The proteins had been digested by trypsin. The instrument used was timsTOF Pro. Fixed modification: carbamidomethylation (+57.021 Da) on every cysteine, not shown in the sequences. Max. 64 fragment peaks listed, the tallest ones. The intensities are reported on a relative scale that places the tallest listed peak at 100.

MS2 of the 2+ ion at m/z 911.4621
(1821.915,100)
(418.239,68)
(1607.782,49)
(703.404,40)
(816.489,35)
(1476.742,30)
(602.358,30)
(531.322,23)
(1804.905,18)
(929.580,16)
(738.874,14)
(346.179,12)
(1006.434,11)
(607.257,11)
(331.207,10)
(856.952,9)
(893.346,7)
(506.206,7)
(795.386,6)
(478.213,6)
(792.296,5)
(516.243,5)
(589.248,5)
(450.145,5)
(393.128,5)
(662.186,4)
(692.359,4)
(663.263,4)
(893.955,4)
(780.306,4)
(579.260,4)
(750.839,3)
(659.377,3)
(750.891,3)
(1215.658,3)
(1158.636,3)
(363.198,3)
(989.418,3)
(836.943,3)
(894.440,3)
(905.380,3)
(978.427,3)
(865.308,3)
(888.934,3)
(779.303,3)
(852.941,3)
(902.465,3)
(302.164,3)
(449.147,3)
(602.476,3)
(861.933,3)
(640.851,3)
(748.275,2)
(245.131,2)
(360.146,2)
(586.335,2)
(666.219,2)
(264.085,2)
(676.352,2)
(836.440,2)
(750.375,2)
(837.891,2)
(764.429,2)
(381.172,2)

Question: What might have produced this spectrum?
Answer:
1. TIMCTGDNILTAISVGR, confident

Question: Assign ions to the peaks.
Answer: 245.131 internal-IM, 331.207 y3, 346.179 b3, 418.239 y4, 450.145 internal-MCTG, 478.213 a4, 506.206 b4, 531.322 y5, 579.260 a5, 589.248 b5-H2O, 602.358 y6, 607.257 b5, 703.404 y7, 738.874 y14++, 779.303 b7, 795.386 y15-H2O++, 816.489 y8, 893.346 b8, 902.465 p-H2O++, 929.580 y9, 989.418 b9-NH3, 1006.434 b9, 1158.636 y11, 1215.658 y12, 1476.742 y14, 1607.782 y15, 1821.915 p

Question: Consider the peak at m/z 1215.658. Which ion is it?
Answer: The signal at m/z 1215.658 is annotated y12: the last 12 residues (GDNILTAISVGR), charge 1+.